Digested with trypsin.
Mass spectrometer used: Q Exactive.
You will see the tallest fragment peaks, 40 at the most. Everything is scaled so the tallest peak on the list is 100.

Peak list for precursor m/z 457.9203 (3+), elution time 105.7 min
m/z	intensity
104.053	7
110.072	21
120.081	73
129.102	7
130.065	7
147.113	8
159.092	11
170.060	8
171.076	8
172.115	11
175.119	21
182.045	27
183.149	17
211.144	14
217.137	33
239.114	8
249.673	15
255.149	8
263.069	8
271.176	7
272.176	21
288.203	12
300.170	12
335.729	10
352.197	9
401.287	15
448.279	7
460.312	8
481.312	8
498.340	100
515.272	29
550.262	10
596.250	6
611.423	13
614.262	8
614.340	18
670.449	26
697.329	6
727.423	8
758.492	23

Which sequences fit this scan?
DM(ox)LTHFLPIIR 99%

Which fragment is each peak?
mz,ion
104.053,imm. M
110.072,imm. H
120.081,imm. F
175.119,y1
183.149,internal-LP-CO
211.144,internal-LP
239.114,internal-TH
249.673,y4++
263.069,b2
271.176,y2-NH3
288.203,y2
352.197,internal-LTH
401.287,y3
448.279,y7++
481.312,y4-NH3
498.340,y4
550.262,b5-CH4SO
596.250,b5-H2O
611.423,y5
614.262,b5
697.329,b6-CH4SO
758.492,y6

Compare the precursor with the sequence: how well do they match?
Error +0.7 ppm vs. calculated m/z 457.9200.

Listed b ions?
b2 and b5.